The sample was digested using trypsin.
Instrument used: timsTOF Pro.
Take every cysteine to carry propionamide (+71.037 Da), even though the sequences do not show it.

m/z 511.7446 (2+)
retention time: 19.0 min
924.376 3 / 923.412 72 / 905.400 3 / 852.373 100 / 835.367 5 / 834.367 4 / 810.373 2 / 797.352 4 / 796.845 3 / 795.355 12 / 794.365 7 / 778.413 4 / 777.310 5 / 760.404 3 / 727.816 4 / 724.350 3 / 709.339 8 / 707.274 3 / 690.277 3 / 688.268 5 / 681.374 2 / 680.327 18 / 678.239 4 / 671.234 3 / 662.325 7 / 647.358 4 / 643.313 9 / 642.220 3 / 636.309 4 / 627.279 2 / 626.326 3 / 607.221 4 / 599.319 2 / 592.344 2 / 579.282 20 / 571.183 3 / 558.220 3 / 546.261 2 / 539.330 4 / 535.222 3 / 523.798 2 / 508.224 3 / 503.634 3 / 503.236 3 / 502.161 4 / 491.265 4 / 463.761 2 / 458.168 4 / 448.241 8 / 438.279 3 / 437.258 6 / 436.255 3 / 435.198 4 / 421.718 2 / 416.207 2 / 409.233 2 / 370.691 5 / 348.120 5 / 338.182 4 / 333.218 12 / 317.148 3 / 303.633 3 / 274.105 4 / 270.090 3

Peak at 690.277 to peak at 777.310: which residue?
Here the gap is 87.033, a match for serine (S) with its residue mass of 87.032.

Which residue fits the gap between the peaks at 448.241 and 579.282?
The difference is 131.041, which corresponds to methionine (M), residue mass 131.040.

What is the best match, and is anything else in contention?
  VAGDTMDSVK (near certain, 99%)

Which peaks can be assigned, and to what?
ion	m/z
y4	448.241
y5	579.282
y6	680.327
y7	795.355
y8	852.373
y9	923.412
b7	690.277
b8	777.310
y6-H2O	662.325
y8-H2O	834.367
y9-H2O	905.400
parent-NH3++	503.236
internal-GDT	274.105
internal-DTM	348.120

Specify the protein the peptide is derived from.
AP-2 complex subunit alpha-2 (AP2A2, O94973), residues 156 to 165.

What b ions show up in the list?
b7 and b8.

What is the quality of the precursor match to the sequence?
That is an error of -0.4 ppm, since the calculated m/z is 511.7448.

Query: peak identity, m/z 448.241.
The identity of the m/z 448.241 peak is y4: the last 4 residues (DSVK), charge 1+.